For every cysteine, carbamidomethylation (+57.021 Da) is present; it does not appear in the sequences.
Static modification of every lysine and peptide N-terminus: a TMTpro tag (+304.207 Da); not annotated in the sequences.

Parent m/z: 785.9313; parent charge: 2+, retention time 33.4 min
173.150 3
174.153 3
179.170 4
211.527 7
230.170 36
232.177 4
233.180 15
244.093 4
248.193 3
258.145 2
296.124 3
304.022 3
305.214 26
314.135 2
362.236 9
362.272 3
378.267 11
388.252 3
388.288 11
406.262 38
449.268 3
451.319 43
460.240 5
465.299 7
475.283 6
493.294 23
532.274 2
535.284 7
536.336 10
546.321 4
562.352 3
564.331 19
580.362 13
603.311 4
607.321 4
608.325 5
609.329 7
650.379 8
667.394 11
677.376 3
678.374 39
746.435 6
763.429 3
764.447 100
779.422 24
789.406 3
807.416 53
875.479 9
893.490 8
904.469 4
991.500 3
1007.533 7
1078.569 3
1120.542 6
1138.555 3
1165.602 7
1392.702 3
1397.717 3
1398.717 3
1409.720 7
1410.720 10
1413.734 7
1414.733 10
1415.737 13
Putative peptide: TSANEPSEK - confident
Modified residues: only the fixed ones | Formula: C54[13C]14H113N13[15N]4O24 | Precursor error: -1.0 ppm | Intensity explained: 71% | Backbone bonds with an ion: 8 of 8 | Organism: Rattus norvegicus | Measured neutral mass: 1569.848 Da | Order not shown by the fragments: none
Annotated peaks:
173.150 3 ?
174.153 3 ?
179.170 4 ?
211.527 7 ?
230.170 36 ?
232.177 4 ?
233.180 15 ?
244.093 4 int NE
248.193 3 ?
258.145 2 ?
296.124 3 int EPS-H2O
304.022 3 ?
305.214 26 intact tag
314.135 2 int EPS
362.236 9 ?
362.272 3 ?
378.267 11 a1
388.252 3 ?
388.288 11 ?
406.262 38 b1
449.268 3 ?
451.319 43 y1
460.240 5 ?
465.299 7 a2
475.283 6 b2-H2O
493.294 23 b2
532.274 2 ?
535.284 7 ?
536.336 10 a3
546.321 4 b3-H2O
562.352 3 y2-H2O
564.331 19 b3
580.362 13 y2
603.311 4 ?
607.321 4 ?
608.325 5 ?
609.329 7 ?
650.379 8 a4
667.394 11 y3
677.376 3 ?
678.374 39 b4
746.435 6 y4-H2O
763.429 3 ?
764.447 100 y4
779.422 24 a5
789.406 3 b5-H2O
807.416 53 b5
875.479 9 y5-H2O
893.490 8 y5
904.469 4 b6
991.500 3 b7
1007.533 7 y6
1078.569 3 y7
1120.542 6 b8
1138.555 3 ?
1165.602 7 y8
1392.702 3 ?
1397.717 3 ?
1398.717 3 ?
1409.720 7 ?
1410.720 10 ?
1413.734 7 ?
1414.733 10 ?
1415.737 13 ?

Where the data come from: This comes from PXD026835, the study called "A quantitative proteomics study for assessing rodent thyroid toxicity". Sample origin: Rattus norvegicus. Experimental condition: strain: Wistar (RjHan:WI), male; material: liver; fraction: 2. enzyme=trypsin. Fragmentation was carried out by HCD, with Q Exactive HF as the instrument.